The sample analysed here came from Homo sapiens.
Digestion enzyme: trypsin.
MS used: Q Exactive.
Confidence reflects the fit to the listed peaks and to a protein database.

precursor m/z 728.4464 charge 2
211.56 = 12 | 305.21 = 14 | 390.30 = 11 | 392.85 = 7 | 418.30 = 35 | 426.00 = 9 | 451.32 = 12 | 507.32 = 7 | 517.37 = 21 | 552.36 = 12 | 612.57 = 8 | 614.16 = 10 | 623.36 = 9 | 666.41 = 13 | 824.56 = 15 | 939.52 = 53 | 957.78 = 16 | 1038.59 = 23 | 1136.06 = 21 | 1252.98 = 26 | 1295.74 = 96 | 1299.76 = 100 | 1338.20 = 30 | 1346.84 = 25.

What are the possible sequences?
(tmtpro)-LVC(cam)LNTK(tmtpro)
How sure: 0.95

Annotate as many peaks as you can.
305.21 -> intact tag, 390.30 -> a1, 418.30 -> b1, 451.32 -> y1, 517.37 -> b2, 552.36 -> y2, 666.41 -> y3, 939.52 -> y5, 1038.59 -> y6

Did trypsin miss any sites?
None.

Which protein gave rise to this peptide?
Prostaglandin G/H synthase 1 (PTGS1, P23219), residues 566 to 572.

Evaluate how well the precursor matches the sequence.
From the calculated m/z, 728.4461, an error of +0.4 ppm follows.